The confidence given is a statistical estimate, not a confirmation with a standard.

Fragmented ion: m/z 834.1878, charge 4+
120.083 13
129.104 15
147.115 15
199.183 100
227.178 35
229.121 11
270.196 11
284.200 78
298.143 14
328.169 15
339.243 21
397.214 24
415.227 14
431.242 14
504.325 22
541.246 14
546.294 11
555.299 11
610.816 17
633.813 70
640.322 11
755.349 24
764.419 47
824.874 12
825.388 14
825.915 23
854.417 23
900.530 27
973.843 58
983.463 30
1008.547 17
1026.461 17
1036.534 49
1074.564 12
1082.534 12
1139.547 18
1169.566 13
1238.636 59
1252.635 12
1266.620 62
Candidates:
1) IIGMPGDDVRFEDNQLYINDKPVAEPFLK	0.60
Precursor neutral mass: 3332.722 Da
What each peak is:
120.083	immonium F
129.104	y1-H2O
147.115	y1
199.183	a2
227.178	b2
284.200	b3
298.143	int AEP
397.214	int PVAE
504.325	y4
900.530	y8
973.843	y25 3+
1036.534	b10-H2O
Likely also present: DISVILNTSFDSAER (2+), giving b2 229.121, b4 415.227, y9 1026.461, y10 1139.547, y11 1252.635

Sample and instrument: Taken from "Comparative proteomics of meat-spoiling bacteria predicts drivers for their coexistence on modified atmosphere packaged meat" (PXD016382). Proteolytic enzyme: trypsin. Recorded with HCD fragmentation (instrument: Q Exactive HF-X).